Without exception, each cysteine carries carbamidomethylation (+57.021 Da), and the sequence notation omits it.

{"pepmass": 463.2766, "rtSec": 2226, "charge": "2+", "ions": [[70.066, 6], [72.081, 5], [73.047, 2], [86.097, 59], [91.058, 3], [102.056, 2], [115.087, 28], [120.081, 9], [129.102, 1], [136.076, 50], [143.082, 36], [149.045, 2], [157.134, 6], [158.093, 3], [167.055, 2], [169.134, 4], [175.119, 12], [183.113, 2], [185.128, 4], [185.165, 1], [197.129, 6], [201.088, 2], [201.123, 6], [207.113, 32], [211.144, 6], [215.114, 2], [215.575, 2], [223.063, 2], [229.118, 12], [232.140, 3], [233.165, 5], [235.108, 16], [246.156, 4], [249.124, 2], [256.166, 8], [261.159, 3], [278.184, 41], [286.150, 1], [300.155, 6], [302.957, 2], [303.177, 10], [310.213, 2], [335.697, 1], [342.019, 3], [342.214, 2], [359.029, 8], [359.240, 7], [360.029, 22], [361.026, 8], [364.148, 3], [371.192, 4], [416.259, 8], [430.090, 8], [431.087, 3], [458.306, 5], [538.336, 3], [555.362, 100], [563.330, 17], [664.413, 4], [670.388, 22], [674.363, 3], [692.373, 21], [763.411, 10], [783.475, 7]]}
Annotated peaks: immonium P 70.07 | immonium V 72.08 | immonium L/I 86.10 | a2 115.09 | b2 143.08 | int. AL-CO 157.13 | y1-NH3 158.09 | int. PV-CO 169.13 | y1 175.12 | int. AL 185.13 | int. PV 197.13 | int. LD-CO 201.12 | int. LD 229.12 | y2 246.16 | b3 256.17 | y5^2 278.18 | int. ALD 300.16 | int. PVL 310.21 | y6^2 335.70 | y3-NH3 342.21 | y3 359.24 | b4 371.19 | y4 458.31 | y5-NH3 538.34 | y5 555.36 | y6 670.39 | y7 783.48
First choice: AALDPVLAR (confidence 99%)
Modified residues: none
Elemental formula: C41H72N12O12
Monoisotopic mass: 924.5393 Da
Intensity explained: 59%
Bonds covered: 7 of 8
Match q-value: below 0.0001
Source protein: AB hydrolase-1 domain-containing protein (FRAAL2568, Q0RMN2)
Residues: 216-224
Observed mass: 924.539 Da
Residues whose order the peaks leave open: none
Further peaks fit a co-eluting peptide: YAEFLAGR (2+, m/z 463.74): y2 232.14 | b2 235.11 | y3 303.18 | b3 364.15 | y4 416.26 | y5 563.33 | y6 692.37 | y7 763.41

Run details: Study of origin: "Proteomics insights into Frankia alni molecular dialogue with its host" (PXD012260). The sample is from Frankia alni ACN14a. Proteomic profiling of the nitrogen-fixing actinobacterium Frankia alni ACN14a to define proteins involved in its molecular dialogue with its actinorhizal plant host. Sample conditions: strain: ACN14a. The sample was digested using trypsin. Instrument for these spectra: Q Exactive.